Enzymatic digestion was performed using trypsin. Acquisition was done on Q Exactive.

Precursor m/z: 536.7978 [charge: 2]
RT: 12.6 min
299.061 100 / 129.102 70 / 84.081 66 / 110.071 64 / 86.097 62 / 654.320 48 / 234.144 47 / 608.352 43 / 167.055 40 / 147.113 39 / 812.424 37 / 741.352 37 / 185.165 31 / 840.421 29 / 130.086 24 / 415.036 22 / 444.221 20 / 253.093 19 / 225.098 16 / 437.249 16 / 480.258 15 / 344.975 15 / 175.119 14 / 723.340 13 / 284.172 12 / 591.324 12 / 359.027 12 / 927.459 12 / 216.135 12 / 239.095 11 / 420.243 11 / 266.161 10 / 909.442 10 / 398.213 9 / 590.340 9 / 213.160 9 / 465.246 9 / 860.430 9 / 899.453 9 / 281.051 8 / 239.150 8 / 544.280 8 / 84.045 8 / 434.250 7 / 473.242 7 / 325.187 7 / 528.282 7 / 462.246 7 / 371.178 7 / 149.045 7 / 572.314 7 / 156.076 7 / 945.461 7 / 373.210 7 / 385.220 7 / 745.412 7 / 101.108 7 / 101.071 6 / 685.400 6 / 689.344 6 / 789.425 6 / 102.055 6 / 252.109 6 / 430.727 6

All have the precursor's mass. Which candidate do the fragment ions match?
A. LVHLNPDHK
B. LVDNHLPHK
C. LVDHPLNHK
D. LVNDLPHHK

Candidate C.

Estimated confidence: very high
Ion assignments: 84.081 -> Imm-K-NH3; 86.097 -> Imm-L/I; 101.108 -> Imm-K; 110.071 -> Imm-H; 129.102 -> y1-H2O; 130.086 -> y1-NH3; 147.113 -> y1; 185.165 -> a2; 213.160 -> b2; 266.161 -> y2-H2O; 284.172 -> y2; 325.187 -> internal PLN; 373.210 -> y6 2+; 398.213 -> y3; 430.727 -> y7 2+; 437.249 -> a4; 462.246 -> internal HPLN; 465.246 -> b4; 480.258 -> y8 2+; 528.282 -> precursor-NH3 2+; 591.324 -> y5-NH3; 608.352 -> y5; 745.412 -> y6; 789.425 -> b7; 860.430 -> y7
Another precursor seems to contribute: VREPGDSVSK, 2+, precursor 537.28. Ions: 234.144 -> y2; 385.220 -> b3; 420.243 -> y4; 654.320 -> b6; 689.344 -> y7; 741.352 -> b7; 840.421 -> b8; 927.459 -> b9